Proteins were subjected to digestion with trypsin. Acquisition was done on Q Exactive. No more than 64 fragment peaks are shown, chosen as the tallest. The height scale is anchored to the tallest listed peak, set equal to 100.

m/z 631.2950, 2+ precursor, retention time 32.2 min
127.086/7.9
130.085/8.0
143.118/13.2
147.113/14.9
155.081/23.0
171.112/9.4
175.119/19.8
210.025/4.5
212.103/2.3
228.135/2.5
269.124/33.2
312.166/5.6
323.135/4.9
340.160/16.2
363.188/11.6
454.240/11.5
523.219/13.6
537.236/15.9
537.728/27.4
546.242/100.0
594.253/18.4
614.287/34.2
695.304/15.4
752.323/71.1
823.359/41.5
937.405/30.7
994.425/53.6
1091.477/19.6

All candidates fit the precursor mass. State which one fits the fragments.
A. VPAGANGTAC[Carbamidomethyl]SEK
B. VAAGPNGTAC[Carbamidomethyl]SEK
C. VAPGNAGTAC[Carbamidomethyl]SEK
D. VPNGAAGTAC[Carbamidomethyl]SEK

Option: C; peptide: VAPGNAGTAC[Carbamidomethyl]SEK.

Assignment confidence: very strong, 99%
Peak identities:
546.242	y11²⁺
752.323	y7
994.425	y10
823.359	y8
269.124	int. PGN
937.405	y9
537.728	y11-NH3²⁺
155.081	int. PG
1091.477	y11
594.253	y5
340.160	int. APGN
537.236	y11-H2O²⁺
695.304	y6
147.113	y1
523.219	y4
143.118	a2
363.188	y3
171.112	b2
130.085	y1-NH3
127.086	int. PG-CO